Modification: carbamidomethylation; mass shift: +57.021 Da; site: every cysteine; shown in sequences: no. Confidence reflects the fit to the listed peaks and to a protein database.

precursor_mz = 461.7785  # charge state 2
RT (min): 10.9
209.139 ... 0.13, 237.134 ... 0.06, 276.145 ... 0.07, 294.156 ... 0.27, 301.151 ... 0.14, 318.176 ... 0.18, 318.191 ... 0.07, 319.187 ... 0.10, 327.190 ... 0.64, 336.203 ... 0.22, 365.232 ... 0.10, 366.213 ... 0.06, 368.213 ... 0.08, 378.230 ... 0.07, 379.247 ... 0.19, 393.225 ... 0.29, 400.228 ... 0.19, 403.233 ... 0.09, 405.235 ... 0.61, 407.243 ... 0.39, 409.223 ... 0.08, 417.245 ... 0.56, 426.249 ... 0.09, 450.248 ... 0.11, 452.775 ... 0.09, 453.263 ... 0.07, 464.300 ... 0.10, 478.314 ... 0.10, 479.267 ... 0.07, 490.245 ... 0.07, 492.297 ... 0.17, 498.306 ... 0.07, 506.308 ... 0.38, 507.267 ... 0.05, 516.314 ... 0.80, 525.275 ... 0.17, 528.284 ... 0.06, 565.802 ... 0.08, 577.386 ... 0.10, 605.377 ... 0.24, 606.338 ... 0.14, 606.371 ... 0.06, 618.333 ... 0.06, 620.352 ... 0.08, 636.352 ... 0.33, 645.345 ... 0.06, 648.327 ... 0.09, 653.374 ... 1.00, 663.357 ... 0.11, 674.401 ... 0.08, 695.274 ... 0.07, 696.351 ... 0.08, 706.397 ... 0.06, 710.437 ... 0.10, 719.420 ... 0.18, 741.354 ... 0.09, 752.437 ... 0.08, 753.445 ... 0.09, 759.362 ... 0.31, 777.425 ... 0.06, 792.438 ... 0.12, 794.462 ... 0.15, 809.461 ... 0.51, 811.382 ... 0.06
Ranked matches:
  IGVHVVNGK: 99%
Mods: none | Formula: C41H71N13O11 | Error: +3.1 ppm | Matched intensity: 69% | Backbone bonds with an ion: 7 of 8 | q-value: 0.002 | Order not shown by the fragments: G8-K9
Fragment ions: 209.139 int. VH-CO; 237.134 int. VH; 294.156 int. GVH; 301.151 y3-NH3; 318.176 y3; 327.190 y6^2+; 336.203 int. VHV; 368.213 y7-NH3^2+; 379.247 a4; 393.225 int. GVHV; 405.235 y8^2+; 407.243 b4; 417.245 y4; 450.248 int. HVVN; 452.775 parent-H2O^2+; 453.263 parent-NH3^2+; 478.314 a5; 506.308 b5; 516.314 y5; 577.386 a6; 605.377 b6; 636.352 y6-NH3; 653.374 y6; 719.420 b7; 752.437 y7; 792.438 y8-NH3; 809.461 y8

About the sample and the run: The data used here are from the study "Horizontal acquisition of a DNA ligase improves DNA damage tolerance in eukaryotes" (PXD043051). The analysed material came from Adineta vaga. Sample conditions: material: whole animal soluble protein extract. Proteins were proteolysed with trypsin. Note that the instrument was timsTOF Pro.